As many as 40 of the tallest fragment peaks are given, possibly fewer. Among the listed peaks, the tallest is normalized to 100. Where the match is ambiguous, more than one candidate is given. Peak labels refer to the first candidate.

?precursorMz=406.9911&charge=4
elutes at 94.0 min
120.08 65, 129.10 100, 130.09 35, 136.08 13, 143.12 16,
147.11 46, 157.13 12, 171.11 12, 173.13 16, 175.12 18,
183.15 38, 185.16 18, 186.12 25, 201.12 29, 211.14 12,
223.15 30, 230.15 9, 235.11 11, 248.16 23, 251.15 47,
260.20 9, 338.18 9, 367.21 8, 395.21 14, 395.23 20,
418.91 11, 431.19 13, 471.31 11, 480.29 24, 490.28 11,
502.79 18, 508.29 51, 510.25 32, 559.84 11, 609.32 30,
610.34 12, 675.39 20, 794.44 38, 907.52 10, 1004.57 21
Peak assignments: y1 +K = 147.11; y2 +T = 248.16; y3 +F = 395.23; y4 +D = 510.25; y5 +V = 609.32; y7 +GK = 794.44; y8 +I = 907.52; y9 +P = 1004.57; y9++ = 502.79; y11+++ +HL = 418.91; b2 +LG = 171.11; b5 +SIH = 508.29; y1-H2O = 129.10; y1-NH3 = 130.09; b5-H2O = 490.28; a2 = 143.12; a3 = 230.15; a5 = 480.29; internal SI-CO = 173.13; internal LP-CO = 183.15; internal GK = 186.12; internal SI = 201.12; internal LP = 211.14; internal IH-CO = 223.15; internal IH = 251.15; internal SIH = 338.18; Imm-F = 120.08
Possible identities:
1) LGSIHLPIGKVDFTK (99%)
Elemental formula: C76H125N19O20
Theoretical neutral mass: 1623.9348 Da
Precursor mass error: +0.3 ppm
Matched intensity: 82%
Cleavages seen: 11 of 14
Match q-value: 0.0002
Measured neutral mass: 1623.935 Da
Residues whose order the peaks leave open: L1-G2, S3-I4, G9-K10

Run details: The protease here was trypsin. Peptides were fragmented with HCD and the spectra were recorded on Q Exactive Plus.